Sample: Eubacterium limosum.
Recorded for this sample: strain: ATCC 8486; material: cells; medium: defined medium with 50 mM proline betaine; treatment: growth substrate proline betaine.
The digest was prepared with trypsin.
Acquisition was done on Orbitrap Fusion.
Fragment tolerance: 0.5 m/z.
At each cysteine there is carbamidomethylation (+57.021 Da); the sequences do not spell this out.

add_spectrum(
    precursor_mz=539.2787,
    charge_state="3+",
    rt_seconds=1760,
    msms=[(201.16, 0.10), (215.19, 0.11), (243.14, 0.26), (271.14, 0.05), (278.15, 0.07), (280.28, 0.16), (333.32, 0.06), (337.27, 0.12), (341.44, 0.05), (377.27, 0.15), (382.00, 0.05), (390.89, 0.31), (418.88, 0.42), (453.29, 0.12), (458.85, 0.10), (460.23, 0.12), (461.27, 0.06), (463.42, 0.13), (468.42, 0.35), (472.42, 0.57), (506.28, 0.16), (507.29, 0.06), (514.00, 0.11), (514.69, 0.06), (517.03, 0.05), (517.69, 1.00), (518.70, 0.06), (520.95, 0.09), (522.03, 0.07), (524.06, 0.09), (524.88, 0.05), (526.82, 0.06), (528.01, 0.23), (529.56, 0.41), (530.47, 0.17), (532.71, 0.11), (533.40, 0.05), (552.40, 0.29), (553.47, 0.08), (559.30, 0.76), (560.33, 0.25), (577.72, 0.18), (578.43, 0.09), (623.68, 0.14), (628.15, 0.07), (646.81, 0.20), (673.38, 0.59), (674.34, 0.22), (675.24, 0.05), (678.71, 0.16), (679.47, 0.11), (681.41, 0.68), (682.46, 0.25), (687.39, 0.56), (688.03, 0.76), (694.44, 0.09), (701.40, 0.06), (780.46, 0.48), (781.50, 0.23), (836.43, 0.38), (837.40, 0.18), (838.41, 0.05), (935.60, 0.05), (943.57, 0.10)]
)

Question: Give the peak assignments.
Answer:
y3 +GEK	333.32
y5 +PE	559.30
y5++	280.28
y6 +N	673.38
y6++	337.27
y7 +Y	836.43
y7++	418.88
y8 +V	935.60
y8++	468.42
y9++ +E	532.71
y12++ +PIV	687.39
b2 +LE	243.14
b4 +PI	453.29
b5 +V	552.40
b6 +E	681.41
b7 +V	780.46
b7++	390.89
b8 +Y	943.57
b8++	472.42
b9++ +N	529.56
b10++ +P	577.72
b8-H2O++	463.42
a2	215.19
b5 isotope	553.47
y5 isotope	560.33
y6 isotope	674.34
b6 isotope	682.46
b7 isotope	781.50
y7 isotope	837.40

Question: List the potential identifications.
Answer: LEPIVEVYNPEGEK
Certainty: very strong
Next best: none